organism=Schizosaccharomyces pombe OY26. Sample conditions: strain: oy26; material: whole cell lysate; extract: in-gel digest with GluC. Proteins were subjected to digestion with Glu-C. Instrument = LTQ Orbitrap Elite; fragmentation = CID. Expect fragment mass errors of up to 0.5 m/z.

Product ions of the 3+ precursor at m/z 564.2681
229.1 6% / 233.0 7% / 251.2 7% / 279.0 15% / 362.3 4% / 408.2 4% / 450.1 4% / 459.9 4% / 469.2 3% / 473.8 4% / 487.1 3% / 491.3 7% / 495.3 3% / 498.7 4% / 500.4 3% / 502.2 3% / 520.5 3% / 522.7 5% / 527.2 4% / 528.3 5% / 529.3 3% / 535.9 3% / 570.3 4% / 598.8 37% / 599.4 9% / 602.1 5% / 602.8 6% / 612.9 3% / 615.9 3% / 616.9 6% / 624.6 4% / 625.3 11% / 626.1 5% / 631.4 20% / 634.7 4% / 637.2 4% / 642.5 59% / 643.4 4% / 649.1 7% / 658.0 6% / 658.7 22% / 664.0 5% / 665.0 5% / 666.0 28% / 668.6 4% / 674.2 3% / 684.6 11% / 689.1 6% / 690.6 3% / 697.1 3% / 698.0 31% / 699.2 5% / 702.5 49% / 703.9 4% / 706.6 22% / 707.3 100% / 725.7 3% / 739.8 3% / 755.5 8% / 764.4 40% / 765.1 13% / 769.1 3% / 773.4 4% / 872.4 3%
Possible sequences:
- YDESGPGIVYRKC[Carbamidomethyl]F | 99%
Mods: carbamidomethylation on C13
Chemical formula: C76H111N19O23S
Mass error: +0.2 ppm
Intensity explained: 45%
Taxon: Schizosaccharomyces pombe
Measured neutral mass: 1689.782 Da
Order taken from the database: G5-P6, G7-I8, Y10-F14
Peak assignments: 773.4: y5 | 872.4: y6 | 598.8: y10++ | 642.5: y11++ | 707.3: y12++ | 764.4: y13++ | 279.0: b2 | 408.2: b3 | 649.1: b6 | 698.0: y12-H2O++ | 755.5: y13-H2O++ or y5-H2O